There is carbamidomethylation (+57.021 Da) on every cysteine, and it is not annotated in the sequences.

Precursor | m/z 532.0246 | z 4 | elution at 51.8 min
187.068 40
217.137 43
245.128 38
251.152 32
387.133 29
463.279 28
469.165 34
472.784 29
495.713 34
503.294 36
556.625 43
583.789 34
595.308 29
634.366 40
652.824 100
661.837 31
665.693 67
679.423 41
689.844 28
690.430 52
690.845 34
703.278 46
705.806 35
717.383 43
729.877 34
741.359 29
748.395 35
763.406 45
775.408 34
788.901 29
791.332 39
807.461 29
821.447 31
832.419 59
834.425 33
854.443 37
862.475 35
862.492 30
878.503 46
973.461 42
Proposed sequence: MLNVHLLPHTHDDVGWLK
Estimated confidence: 90%
Runners-up: nothing close
Modifications: none; Molecular formula: C97H149N27O25S; Calculated monoisotopic mass: 2124.0939 Da; Precursor error: -11.5 ppm; Backbone bonds with an ion: 7 of 17; Source protein: Lysosomal alpha-mannosidase (MAN2B1, O00754); Location: 62-79; Protein's organism: Homo sapiens; Observed mass: 2124.069 Da
Fragment annotation:
503.294,y4
717.383,y6
832.419,y7
652.824,y11^2+
834.425,y14^2+
556.625,y14^3+
245.128,b2
595.308,b5
217.137,a2
469.165,int(THDD)
703.278,int(PHTHDD)

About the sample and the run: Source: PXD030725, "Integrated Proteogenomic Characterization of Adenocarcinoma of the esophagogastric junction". Origin (species): Homo sapiens. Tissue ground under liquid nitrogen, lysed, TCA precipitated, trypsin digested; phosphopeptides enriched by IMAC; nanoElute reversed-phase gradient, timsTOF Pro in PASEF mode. Sample details: material: esophagogastric junction tissue. Peptides were generated by digestion with trypsin.